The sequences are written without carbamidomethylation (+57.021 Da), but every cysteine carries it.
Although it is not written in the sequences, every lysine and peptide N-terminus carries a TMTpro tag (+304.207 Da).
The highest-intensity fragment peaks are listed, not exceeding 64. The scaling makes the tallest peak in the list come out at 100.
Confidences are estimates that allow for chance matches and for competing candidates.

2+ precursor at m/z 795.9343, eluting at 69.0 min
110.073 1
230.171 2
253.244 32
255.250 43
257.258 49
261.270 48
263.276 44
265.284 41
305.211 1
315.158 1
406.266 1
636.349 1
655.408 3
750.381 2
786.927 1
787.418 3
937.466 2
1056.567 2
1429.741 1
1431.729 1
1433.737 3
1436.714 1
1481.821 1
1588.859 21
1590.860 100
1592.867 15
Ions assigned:
655.408 → y3
1056.567 → y7
406.266 → b1
636.349 → b3
750.381 → b4
786.927 → p-H2O++
787.418 → p-NH3++
1590.860 → p
305.211 → cleaved tag
Suggested sequence: TETNGEFGK
ID confidence: 0.80
Precursor neutral mass: 1589.854 Da

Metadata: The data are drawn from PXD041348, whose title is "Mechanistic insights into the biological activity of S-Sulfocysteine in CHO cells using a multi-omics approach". Sample organism: Cricetulus griseus. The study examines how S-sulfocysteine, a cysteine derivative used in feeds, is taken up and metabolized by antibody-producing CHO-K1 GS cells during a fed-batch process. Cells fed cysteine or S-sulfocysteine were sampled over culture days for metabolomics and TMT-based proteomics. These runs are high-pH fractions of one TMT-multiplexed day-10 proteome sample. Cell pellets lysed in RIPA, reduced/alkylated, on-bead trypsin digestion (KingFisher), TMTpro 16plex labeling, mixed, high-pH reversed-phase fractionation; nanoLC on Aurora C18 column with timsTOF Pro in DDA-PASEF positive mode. Recorded for this sample: run type: fraction series; strain: CHO-K1 GS; material: cells; extract: tryptic peptides, high pH reversed-phase fraction; fraction: fraction 2. Digest: trypsin. Tandem mass spectra were obtained on timsTOF Pro.